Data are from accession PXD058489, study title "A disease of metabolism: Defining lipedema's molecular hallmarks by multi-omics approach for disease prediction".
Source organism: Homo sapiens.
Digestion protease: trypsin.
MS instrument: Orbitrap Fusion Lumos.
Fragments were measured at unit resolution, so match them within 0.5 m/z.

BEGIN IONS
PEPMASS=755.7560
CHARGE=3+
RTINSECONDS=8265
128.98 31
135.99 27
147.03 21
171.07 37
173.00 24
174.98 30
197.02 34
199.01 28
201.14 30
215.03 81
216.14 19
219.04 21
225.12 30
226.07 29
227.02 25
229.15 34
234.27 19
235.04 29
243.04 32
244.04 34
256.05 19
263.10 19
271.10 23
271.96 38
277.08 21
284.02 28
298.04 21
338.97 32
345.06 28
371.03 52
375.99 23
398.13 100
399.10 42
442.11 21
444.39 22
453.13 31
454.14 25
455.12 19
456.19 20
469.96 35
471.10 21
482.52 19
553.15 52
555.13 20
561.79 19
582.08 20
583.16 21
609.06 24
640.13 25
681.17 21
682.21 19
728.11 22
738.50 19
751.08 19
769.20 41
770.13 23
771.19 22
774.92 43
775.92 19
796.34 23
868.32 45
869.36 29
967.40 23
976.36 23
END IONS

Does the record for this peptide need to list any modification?
No, nothing to report.

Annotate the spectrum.
y1 +R: 174.98
y2 +P: 271.96
y4 +AI: 456.19
y5 +P: 553.15
y5++: 277.08
y6 +S: 640.13
y7 +E: 769.20
y8 +V: 868.32
y9 +V: 967.40
y14++: 774.92
b2 +EL: 243.04
b7-H2O: 796.34
a2: 215.03
y7 M+1: 770.13
y8 M+1: 869.36

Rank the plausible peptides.
ELLDFVPKLDQVVESPAIPR 0.99